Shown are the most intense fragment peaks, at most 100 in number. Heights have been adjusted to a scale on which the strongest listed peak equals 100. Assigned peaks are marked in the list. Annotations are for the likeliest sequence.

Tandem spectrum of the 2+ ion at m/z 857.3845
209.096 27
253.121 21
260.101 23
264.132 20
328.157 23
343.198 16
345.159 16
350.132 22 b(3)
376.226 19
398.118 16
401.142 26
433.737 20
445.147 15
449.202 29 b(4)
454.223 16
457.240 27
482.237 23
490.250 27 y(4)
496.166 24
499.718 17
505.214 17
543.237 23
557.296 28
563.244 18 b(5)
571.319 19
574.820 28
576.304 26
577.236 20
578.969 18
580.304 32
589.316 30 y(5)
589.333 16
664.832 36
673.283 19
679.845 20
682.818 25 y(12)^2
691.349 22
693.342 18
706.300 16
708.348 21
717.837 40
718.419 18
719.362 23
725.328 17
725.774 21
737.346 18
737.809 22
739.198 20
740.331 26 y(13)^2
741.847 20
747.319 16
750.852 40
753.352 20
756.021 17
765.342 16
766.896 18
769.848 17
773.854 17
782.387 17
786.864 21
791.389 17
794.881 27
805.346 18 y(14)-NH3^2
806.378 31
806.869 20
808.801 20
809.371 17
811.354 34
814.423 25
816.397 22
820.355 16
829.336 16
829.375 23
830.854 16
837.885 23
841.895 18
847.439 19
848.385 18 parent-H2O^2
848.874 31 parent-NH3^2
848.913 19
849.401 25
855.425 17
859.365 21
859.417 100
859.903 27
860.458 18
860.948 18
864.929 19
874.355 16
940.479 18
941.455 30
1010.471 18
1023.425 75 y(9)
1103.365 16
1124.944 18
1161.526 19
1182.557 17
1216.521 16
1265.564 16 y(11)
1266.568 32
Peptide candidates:
1. SFDVNKPGC[Trioxidation]EVDDLK (prob. 0.85)
Formula: C71H112N18O29S
Calculated monoisotopic mass: 1712.7563 Da
Explained intensity: 15%
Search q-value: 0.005
Measured neutral mass: 1712.754 Da
Order not shown by the fragments: S1-F2, P7-E10, D12-K15

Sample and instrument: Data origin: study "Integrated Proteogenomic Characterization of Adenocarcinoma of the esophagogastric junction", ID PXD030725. The sample was sourced from Homo sapiens. Proteomic and phosphoproteomic profiling of esophagogastric junction adenocarcinoma tumors and paired normal adjacent tissues from patients. The design supports tumor versus normal adjacent tissue comparisons and comparison of proteomic subtypes among tumors. Digestion was done with trypsin. The instrument in this experiment was autoflex.